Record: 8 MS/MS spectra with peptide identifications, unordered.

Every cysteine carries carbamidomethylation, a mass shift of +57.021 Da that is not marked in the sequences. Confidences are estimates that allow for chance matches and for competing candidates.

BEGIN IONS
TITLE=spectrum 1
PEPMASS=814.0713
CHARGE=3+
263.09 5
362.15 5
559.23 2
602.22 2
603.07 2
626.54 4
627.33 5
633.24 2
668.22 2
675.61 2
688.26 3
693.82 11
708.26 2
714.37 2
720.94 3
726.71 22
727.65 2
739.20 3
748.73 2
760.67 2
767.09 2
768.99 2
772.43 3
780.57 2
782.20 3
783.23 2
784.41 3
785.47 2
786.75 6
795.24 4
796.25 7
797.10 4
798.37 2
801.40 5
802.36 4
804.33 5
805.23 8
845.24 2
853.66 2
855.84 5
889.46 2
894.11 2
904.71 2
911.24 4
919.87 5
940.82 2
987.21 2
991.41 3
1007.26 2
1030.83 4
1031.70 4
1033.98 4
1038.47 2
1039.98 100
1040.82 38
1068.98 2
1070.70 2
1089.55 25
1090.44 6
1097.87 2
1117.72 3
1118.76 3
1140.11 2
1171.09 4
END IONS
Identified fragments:
| m/z | ion |
|---|---|
| 602.22 | y6 |
| 1039.98 | y20++ |
| 693.82 | y20+++ |
| 1089.55 | y21++ +V |
| 726.71 | y21+++ |
| 1171.09 | y22++ +Y |
| 263.09 | b2 +VY |
| 362.15 | b3 +V |
Leading candidate: VYVPTGIVHENADSIDQPEAASK
Confidence in the match: highly likely, 90%

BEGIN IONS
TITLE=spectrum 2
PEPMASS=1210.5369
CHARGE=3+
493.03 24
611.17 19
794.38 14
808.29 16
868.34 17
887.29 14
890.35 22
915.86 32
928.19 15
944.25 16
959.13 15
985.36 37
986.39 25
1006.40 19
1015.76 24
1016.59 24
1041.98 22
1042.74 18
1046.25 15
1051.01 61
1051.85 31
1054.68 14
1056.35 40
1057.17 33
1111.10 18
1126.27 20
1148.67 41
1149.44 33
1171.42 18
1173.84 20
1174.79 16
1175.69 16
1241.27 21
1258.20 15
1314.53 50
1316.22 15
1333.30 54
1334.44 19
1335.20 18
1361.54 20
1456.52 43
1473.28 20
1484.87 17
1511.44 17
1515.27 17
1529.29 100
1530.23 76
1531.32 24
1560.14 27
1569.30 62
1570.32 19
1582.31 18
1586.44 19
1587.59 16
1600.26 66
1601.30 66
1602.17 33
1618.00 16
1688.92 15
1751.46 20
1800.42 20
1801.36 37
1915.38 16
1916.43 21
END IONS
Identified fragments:
| m/z | ion |
|---|---|
| 493.03 | y4 |
| 1333.30 | y13 |
| 1529.29 | y15 +PV |
| 985.36 | b9 |
| 1056.35 | b10 +A |
| 1171.42 | b11 +D |
| 1586.44 | b15 |
| 915.86 | b18++ +GAD |
| 1015.76 | b20++ +AE |
| 1051.01 | b21++ +A |
| 1148.67 | b23++ +PV |
| 1456.52 | b29++ |
| 1484.87 | b30++ +G |
| 1569.30 | b32++ +PA |
| 1618.00 | b33++ +P |
| 1316.22 | y13-NH3 |
| 1511.44 | y15-H2O |
| 868.34 | b8-H2O |
| 1006.40 | b20-H2O++ |
| 1041.98 | b21-H2O++ |
| 1361.54 | b27-H2O++ |
| 1560.14 | b32-H2O++ |
| 986.39 | b9 M+1 |
| 1057.17 | b10 M+1 |
| 1334.44 | y13 M+1 |
| 1530.23 | y15 M+1 |
| 1587.59 | b15 M+1 |
Leading candidate: KEAEVETVVADSEQAGADAEAPVAEDQGDGPAPM[Oxidation]ET
Confidence in the match: highly likely, 90%

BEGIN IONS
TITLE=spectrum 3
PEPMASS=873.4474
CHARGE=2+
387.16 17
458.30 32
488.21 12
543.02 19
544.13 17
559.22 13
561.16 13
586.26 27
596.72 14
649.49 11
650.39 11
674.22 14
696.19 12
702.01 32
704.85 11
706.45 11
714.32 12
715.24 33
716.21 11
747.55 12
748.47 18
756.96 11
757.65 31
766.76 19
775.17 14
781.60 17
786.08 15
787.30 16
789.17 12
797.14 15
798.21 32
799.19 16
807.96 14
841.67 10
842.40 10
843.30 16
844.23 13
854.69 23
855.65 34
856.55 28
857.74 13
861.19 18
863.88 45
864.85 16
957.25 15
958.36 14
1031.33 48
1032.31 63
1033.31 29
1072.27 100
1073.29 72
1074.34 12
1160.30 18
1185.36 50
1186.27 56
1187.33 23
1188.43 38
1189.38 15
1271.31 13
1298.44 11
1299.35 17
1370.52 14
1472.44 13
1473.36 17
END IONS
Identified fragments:
| m/z | ion |
|---|---|
| 387.16 | y3 +IVR |
| 458.30 | y4 +A |
| 586.26 | y6 +GA |
| 715.24 | y7 +E |
| 843.30 | y8 +Q |
| 957.25 | y9 +N |
| 1072.27 | y10 +D |
| 1185.36 | y11 +I |
| 1298.44 | y12 +L |
| 757.65 | y14++ +SQ |
| 561.16 | b5 |
| 674.22 | b6 +I |
| 789.17 | b7 +D |
| 1031.33 | b9 +NQ |
| 1160.30 | b10 +E |
| 1472.44 | b14 |
| 543.02 | b5-H2O |
| 1271.31 | b12-NH3 |
| 716.21 | y7 M+1 |
| 1073.29 | y10 M+1 |
Leading candidate: TMSQLIDNQEGAAIVR
Confidence in the match: almost certain, 99%

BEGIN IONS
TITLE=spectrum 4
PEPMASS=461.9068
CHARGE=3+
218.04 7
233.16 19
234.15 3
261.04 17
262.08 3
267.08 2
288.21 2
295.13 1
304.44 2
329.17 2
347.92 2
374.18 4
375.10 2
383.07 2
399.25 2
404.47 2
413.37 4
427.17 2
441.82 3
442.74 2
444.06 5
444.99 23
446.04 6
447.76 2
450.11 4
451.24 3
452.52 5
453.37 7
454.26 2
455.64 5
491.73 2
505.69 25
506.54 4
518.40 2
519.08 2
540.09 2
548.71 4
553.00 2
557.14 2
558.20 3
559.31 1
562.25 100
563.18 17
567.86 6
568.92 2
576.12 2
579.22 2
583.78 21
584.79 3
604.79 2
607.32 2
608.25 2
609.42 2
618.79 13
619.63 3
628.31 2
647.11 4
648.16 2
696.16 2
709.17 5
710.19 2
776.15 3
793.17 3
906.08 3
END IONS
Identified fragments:
| m/z | ion |
|---|---|
| 218.04 | y2 +AK |
| 519.08 | y4 +WD |
| 647.11 | y6 +AG |
| 776.15 | y7 +E |
| 505.69 | y9++ +PH |
| 562.25 | y10++ +L |
| 618.79 | y11++ +L |
| 261.04 | b2 +FL |
| 374.18 | b3 +L |
| 583.78 | b10++ |
| 558.20 | y5-H2O |
| 233.16 | a2 |
| 648.16 | y6 M+1 |
Leading candidate: FLLPHEAGWDAK
Confidence in the match: almost certain, 99%

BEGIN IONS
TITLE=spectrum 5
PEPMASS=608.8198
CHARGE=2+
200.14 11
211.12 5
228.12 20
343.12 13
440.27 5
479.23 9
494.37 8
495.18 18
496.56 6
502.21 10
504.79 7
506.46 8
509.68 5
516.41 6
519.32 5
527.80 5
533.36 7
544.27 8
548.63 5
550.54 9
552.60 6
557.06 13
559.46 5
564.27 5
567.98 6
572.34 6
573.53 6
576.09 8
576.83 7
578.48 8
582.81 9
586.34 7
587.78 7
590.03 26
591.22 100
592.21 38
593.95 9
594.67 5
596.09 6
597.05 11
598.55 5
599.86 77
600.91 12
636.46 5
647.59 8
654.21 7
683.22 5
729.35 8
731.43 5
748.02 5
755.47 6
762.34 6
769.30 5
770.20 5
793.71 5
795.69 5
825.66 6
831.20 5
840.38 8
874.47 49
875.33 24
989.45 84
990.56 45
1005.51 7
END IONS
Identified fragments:
| m/z | ion |
|---|---|
| 874.47 | y7 |
| 989.45 | y8 +D |
| 495.18 | y8++ |
| 228.12 | b2 +NI |
| 343.12 | b3 +D |
| 440.27 | b4 +P |
| 654.21 | b6 +LT |
| 755.47 | b7 +T |
| 211.12 | b2-NH3 |
| 636.46 | b6-H2O |
| 200.14 | a2 |
| 599.86 | precursor-H2O++ |
| 875.33 | y7 M+1 |
| 990.56 | y8 M+1 |
Leading candidate: NIDPLTTWTR
Confidence in the match: almost certain, 99%

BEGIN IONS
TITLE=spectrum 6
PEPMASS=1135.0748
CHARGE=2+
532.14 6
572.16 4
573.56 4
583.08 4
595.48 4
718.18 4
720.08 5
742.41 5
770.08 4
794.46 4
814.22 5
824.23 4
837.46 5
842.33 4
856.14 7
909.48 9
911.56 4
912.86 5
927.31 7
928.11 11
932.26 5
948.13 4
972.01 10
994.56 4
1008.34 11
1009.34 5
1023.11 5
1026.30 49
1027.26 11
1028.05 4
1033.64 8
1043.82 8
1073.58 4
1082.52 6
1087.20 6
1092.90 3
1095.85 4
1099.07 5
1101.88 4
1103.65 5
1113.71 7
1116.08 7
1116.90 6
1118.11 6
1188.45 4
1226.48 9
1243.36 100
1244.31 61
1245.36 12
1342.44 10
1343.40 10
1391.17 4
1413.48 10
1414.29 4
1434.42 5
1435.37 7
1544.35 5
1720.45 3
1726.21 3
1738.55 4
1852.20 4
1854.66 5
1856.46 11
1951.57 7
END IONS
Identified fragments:
| m/z | ion |
|---|---|
| 532.14 | y5 |
| 573.56 | y11++ |
| 1243.36 | y12 +P |
| 1342.44 | y13 +V |
| 1413.48 | y14 +A |
| 856.14 | b9 |
| 927.31 | b10 +A |
| 1026.30 | b11 +V |
| 1226.48 | y12-NH3 |
| 1008.34 | b11-H2O |
| 1009.34 | b11-H2O M+1 |
| 1027.26 | b11 M+1 |
| 1244.31 | y12 M+1 |
| 1343.40 | y13 M+1 |
| 1414.29 | y14 M+1 |
Leading candidate: ALDIGEDAAAVPSQGQTINVGSR
Confidence in the match: highly likely, 90%

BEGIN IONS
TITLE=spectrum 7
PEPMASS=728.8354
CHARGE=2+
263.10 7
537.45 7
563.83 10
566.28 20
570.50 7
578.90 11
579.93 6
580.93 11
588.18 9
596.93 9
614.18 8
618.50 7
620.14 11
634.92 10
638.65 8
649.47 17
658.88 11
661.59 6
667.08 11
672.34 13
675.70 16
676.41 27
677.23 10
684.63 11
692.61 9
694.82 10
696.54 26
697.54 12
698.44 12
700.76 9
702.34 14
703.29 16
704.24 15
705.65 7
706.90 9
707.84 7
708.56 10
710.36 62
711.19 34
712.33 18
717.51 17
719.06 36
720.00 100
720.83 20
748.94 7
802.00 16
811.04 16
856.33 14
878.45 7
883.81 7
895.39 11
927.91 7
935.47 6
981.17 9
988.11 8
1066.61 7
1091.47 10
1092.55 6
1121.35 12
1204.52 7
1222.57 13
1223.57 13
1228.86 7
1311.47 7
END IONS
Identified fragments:
| m/z | ion |
|---|---|
| 537.45 | y4 |
| 878.45 | y7 +DIL |
| 1121.35 | y9 +QD |
| 1222.57 | y10 +T |
| 1204.52 | y10-H2O |
| 676.41 | y11-H2O++ or b6-H2O |
| 720.00 | precursor-H2O++ |
Leading candidate: SM[Oxidation]TQDDILNFEK
Confidence in the match: highly likely, 90%

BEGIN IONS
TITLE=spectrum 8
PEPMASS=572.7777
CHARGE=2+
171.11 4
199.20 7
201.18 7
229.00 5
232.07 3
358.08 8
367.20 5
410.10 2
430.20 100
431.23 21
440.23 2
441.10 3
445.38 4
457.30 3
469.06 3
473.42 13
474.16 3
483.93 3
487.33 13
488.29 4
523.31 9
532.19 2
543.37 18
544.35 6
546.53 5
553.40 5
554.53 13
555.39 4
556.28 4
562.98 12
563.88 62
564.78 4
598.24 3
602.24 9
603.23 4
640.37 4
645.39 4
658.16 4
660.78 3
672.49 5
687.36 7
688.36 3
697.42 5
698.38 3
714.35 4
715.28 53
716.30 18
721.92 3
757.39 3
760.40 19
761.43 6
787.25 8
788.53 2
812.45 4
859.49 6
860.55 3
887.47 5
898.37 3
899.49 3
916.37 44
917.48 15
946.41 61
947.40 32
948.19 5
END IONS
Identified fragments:
| m/z | ion |
|---|---|
| 232.07 | y2 +GR |
| 430.20 | y4 +PT |
| 543.37 | y5 +I |
| 787.25 | y7 +DE |
| 916.37 | y8 +E |
| 523.31 | y9++ +E |
| 229.00 | b2 +VE |
| 358.08 | b3 +E |
| 602.24 | b5 +DE |
| 715.28 | b6 +I |
| 812.45 | b7 +P |
| 898.37 | y8-H2O |
| 201.18 | a2 |
| 563.88 | precursor-H2O++ |
| 431.23 | y4 M+1 |
| 544.35 | y5 M+1 |
| 603.23 | b5 M+1 |
| 716.30 | b6 M+1 |
| 917.48 | y8 M+1 |
Leading candidate: VEEDEIPTGR
Confidence in the match: almost certain, 99%

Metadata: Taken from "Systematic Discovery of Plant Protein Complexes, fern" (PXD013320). Species of origin: Ceratopteris richardii. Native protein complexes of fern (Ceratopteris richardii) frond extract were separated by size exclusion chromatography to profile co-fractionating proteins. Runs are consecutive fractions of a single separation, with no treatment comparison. Protein cleavage by trypsin. Run on Orbitrap Fusion. Low-resolution MS/MS; allow 0.5 m/z on fragment masses.